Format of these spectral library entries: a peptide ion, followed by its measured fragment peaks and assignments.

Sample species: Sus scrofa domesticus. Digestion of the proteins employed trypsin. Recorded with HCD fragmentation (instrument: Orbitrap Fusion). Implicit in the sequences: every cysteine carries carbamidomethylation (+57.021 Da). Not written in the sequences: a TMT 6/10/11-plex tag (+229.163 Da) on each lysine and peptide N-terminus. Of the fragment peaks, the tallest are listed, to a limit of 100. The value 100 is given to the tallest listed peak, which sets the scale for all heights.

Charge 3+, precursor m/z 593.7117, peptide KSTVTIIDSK
108.9236	2	?
110.0710	5	?
120.9338	2	?
136.0752	3	?
138.7809	2	?
141.1015	3	?
144.6664	3	?
153.2060	2	?
157.1335	2	?
159.1328	4	?
170.4491	3	?
173.1494	5	?
173.4893	28	?
173.4989	14	?
176.1593	4	?
186.1521	4	?
187.1439	9	int(TI-CO)
188.1588	6	?
192.7609	3	?
199.1801	5	?
204.8061	3	?
215.1383	5	int(TI)
230.1569	3	?
230.1698	67	intact tag
247.1984	3	?
248.1804	13	?
250.7216	3	?
280.2197	14	?
294.2175	4	b1^2+
305.1812	6	?
308.1912	3	?
309.1878	4	?
323.7365	9	?
337.7334	12	b2^2+
366.2439	10	?
373.2518	3	?
374.2597	31	?
376.2753	26	y1
379.2549	5	b3-H2O^2+
387.7592	3	?
388.2572	53	b3^2+
401.7814	4	?
423.2916	4	?
423.7939	45	?
432.3127	4	?
437.7914	42	b4^2+
463.3075	92	y2
463.3442	5	?
466.3036	18	?
474.3186	25	?
478.8096	4	?
479.3102	33	b5-H2O^2+
487.8186	9	?
488.3156	100	b5^2+
502.2811	4	?
504.3344	4	?
508.8431	3	?
530.8592	11	?
535.8526	17	b6-H2O^2+
544.3602	5	?
544.8576	39	b6^2+
575.3712	9	?
578.3341	78	y3
579.7041	4	?
587.4290	11	b1
588.0458	10	?
601.3976	10	b7^2+
658.9127	29	b8^2+
672.4232	16	?
679.3903	3	?
691.4177	53	y4
719.4559	6	?
730.3921	4	?
747.5181	4	a3
775.4993	10	?
775.9794	4	?
802.4907	4	?
802.9999	5	?
803.4966	7	?
804.5009	22	y5
810.9996	20	?
811.4989	42	?
813.0038	44	?
845.4191	12	?
846.5779	6	a4
874.5760	12	b4
883.4923	4	?
904.5667	4	?
905.5497	22	y6
931.5945	8	?
957.6089	5	b5-H2O
975.6224	17	b5
1004.6209	5	y7
1010.9000	3	?
1070.6957	3	b6-H2O
1088.7051	6	b6
1161.6953	4	?
1162.7069	5	?
1192.6842	5	?
1193.7097	4	?
Confidence: high